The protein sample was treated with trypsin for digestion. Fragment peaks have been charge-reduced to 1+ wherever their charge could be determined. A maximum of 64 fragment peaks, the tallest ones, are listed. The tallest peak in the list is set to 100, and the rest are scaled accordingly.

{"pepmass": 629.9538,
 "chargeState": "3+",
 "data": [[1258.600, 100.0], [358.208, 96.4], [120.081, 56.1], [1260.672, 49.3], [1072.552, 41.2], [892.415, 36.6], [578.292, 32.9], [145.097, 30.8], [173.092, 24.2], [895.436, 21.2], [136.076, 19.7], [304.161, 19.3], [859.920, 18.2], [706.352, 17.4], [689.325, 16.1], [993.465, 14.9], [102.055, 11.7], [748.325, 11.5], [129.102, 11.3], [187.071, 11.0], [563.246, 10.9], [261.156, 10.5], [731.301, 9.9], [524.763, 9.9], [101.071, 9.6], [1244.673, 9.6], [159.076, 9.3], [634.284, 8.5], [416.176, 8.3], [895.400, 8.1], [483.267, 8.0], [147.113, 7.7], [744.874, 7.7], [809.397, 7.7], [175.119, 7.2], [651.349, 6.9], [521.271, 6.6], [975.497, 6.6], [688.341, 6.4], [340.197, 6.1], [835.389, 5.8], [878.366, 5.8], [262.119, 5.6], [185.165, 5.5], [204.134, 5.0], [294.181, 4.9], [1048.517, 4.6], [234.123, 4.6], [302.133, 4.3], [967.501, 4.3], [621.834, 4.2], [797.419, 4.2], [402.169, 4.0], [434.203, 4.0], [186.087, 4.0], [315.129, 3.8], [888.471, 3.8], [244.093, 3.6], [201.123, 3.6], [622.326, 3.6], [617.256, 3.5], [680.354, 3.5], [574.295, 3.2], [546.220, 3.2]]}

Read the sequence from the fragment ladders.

With m/z 629.9538 and charge 3+, the precursor has a neutral mass of 1886.840 Da.

Take water plus a proton (19.018) as the start and read the y series from the C-terminus:
y1 147.113: +128.095 = K
y2 204.134: +57.021 = G
y3 261.156: +57.022 = G
y4 358.208: +97.052 = P
y5 521.271: +163.063 = Y
y6 578.292: +57.021 = G
y7 706.352: +128.060 = Q
y8 835.389: +129.037 = E
y9 892.415: +57.026 = G
y10 993.465: +101.050 = T
Whole peptide (MH+) minus the last y ion: 894.38 = a gap of unknown composition

b series, N-terminal residue first, counted from a proton (1.007):
b2 173.092: +172.085 = possibly A + T
b3 302.133: +129.041 = E
b4 416.176: +114.043 = N
b5 563.246: +147.070 = F
b6 634.284: +71.038 = A
b7 748.325: +114.041 = N
b8 895.400: +147.075 = F

So far the sequence reads <172.085>ENFANFTGEQGYPGGK, with masses in place of the unread parts.

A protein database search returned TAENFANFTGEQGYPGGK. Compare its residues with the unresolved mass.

TA weighs 172.085, for the gap of 172.085.
The whole peptide comes to 1886.844 Da, against 1886.840 measured.

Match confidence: 99%
Peak labels: 101.07 Imm-Q, 102.06 Imm-E, 120.08 Imm-F, 129.10 y1-H2O, 136.08 Imm-Y, 145.10 a2, 147.11 y1, 159.08 internal TG, 173.09 b2, 186.09 internal AN, 187.07 internal GE, 204.13 y2, 234.12 internal NF-CO, 244.09 internal EN, 261.16 y3, 262.12 internal NF, 302.13 b3, 315.13 internal AEN, 340.20 y4-H2O, 358.21 y4, 416.18 b4, 434.20 internal ANFT, 521.27 y5, 546.22 b5-NH3, 563.25 b5, 578.29 y6, 617.26 b6-NH3, 634.28 b6, 689.33 y7-NH3, 706.35 y7, 731.30 b7-NH3, 748.33 b7, 835.39 y8, 878.37 b8-NH3, 892.42 y9, 895.40 b8, 993.47 y10